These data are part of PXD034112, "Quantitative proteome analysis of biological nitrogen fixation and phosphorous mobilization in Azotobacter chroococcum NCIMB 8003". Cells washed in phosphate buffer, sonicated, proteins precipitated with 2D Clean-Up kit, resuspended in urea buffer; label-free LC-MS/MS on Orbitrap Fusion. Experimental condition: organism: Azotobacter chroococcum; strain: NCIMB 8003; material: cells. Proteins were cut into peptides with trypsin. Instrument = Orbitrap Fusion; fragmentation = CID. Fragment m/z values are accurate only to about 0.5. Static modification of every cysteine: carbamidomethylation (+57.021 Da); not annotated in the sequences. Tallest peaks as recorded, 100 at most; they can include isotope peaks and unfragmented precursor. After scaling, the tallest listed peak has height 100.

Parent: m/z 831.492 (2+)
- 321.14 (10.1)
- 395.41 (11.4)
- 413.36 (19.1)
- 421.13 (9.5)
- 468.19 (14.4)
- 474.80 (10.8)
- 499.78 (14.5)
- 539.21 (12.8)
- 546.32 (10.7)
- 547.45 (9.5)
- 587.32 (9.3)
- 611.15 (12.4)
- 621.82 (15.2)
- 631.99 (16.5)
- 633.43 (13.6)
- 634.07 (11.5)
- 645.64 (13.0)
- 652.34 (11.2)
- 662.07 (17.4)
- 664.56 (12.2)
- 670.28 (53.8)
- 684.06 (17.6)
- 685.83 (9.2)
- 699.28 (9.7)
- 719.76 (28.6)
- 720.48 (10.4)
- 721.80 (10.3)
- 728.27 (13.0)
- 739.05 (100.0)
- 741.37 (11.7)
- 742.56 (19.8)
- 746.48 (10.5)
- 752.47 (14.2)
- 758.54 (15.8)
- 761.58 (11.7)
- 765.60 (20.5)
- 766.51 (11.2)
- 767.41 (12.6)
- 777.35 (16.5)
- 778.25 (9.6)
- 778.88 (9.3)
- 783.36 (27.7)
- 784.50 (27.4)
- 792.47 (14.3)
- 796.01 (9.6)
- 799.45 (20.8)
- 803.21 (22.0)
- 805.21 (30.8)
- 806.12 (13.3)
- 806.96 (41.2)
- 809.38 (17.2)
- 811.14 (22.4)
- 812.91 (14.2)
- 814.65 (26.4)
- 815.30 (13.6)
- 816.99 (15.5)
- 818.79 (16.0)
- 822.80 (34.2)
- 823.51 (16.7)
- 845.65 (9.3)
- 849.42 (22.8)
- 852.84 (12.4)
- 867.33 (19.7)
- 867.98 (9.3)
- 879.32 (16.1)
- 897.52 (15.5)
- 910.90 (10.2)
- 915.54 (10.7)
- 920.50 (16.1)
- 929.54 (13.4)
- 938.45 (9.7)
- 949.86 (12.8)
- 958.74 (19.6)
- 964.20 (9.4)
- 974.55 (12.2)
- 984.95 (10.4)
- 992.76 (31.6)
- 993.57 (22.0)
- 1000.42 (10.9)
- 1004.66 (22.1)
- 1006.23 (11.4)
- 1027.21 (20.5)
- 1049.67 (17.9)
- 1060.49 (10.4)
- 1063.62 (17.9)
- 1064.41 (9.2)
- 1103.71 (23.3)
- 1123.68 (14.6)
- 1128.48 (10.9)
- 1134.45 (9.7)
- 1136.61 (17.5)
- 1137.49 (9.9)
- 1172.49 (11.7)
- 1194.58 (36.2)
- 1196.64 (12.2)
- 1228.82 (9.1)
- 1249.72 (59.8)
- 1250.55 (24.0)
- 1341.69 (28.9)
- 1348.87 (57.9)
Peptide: GKKVGEALNLLAFSSK
Conf.: 0.99
Mods: none; Elemental formula: C75H128N20O22; Monoisotopic mass: 1660.9512 Da; Bonds covered: 10 of 15
Assignments:
321.14,y3
413.36,b4
468.19,y4
539.21,y5
652.34,y6 or b7-H2O
670.28,b7
739.05,y14²⁺
783.36,b8
822.80,precursor-H2O²⁺
879.32,y8
897.52,b9
992.76,y9
1063.62,y10
1123.68,b11
1194.58,b12
1249.72,y12
1250.55,y12 M+1
1341.69,b13
1348.87,y13